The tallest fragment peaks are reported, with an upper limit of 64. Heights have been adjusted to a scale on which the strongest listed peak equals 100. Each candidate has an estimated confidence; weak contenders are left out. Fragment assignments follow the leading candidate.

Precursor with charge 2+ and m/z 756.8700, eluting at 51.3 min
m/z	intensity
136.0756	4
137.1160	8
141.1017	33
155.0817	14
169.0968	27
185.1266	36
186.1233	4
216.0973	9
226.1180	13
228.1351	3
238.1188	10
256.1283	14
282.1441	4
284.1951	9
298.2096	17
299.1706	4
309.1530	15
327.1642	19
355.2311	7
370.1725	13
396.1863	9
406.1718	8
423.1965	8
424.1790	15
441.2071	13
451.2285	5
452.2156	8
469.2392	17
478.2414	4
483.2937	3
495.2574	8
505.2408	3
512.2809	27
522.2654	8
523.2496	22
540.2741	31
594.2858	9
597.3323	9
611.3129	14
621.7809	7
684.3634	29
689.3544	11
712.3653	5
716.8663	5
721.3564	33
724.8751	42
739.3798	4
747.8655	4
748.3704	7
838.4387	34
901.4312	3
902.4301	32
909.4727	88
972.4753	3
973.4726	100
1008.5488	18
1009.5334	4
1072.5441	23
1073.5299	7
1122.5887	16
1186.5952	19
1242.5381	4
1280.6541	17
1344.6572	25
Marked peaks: 973.4726: y7, 1072.5441: y8 +V, 902.4301: b7, 747.8655: precursor-H2O(2+), 748.3704: precursor-NH3(2+), 136.0756: imm Y
Suggested sequence: (ac)-RQNVAYQYLC(cam)R
Match confidence: 90%
Modifications: acetylation on the N-terminus and carbamidomethylation on C10
Elemental formula: C65H101N21O19S
Bond coverage: 3 of 10
Source protein: Ras GTPase-activating-like protein IQGAP3 (IQGAP3, Q86VI3)
Protein positions: 26-36
Taxon: Homo sapiens
Observed mass: 1511.725 Da
Order not shown by the fragments: R1-N3, A5-Q7, Y8-R11

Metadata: Organism(s): Homo sapiens. Proteolysis was carried out with trypsin. Precursor fragmentation: HCD.